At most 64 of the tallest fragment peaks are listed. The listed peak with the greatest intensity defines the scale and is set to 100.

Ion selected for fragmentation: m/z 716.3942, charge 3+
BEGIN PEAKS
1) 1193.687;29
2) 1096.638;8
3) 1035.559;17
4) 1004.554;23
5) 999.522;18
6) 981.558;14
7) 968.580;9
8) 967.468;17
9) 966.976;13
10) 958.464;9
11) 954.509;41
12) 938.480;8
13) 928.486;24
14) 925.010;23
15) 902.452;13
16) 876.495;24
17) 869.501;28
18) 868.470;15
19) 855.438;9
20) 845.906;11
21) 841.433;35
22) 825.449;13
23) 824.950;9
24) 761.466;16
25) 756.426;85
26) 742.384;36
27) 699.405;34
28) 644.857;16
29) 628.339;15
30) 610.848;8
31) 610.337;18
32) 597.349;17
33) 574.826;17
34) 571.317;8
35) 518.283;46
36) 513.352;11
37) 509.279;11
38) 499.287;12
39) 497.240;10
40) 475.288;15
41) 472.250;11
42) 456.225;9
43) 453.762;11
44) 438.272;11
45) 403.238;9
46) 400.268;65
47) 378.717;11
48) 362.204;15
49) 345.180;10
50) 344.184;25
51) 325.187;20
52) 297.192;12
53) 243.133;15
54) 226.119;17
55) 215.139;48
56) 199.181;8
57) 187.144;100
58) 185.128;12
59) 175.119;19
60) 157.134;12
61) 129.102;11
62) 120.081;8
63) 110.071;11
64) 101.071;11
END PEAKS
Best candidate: HDRGILLTEIASVNGVAPER
Confidence: 99%
Could also be: none
PTMs: none
Elemental formula: C92H155N29O30
Calculated monoisotopic mass: 2146.1495 Da
Mass error: +5.3 ppm
Backbone bonds with an ion: 10 of 19
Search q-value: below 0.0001
Protein's organism: Akkermansia muciniphila
Precursor neutral mass: 2146.161 Da
Order not fixed by the main ion series: H1-L7, S12-V13, A17-E19
Peak assignments: {"b9²⁺": 518.283, "y7": 742.384, "y9": 928.486, "internal GVAP": 325.187, "y1": 175.119, "y10": 999.522, "b9": 1035.559, "b10²⁺": 574.826, "b12-H2O²⁺": 644.857, "y6": 628.339, "b8²⁺": 453.762, "b9-H2O²⁺": 509.279, "imm H": 110.071, "y4": 472.250, "b7²⁺": 403.238, "y5": 571.317}
Likely also present: TLELDDNDNLQDTFIPKR [z=3] - b2 215.139, b3 344.184, y3 400.268, y4 513.352, y6 761.466, y7 876.495, y8 1004.554

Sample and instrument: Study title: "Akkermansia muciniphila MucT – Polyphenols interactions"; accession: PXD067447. Derived from Akkermansia muciniphila ATCC BAA-835. The sample: strain: MucT (ATCC BAA-835); material: cells; medium: basal medium; treatment: vehicle control; time: 12 h. The protease used was trypsin. Measured on Orbitrap Exploris 480 (HCD).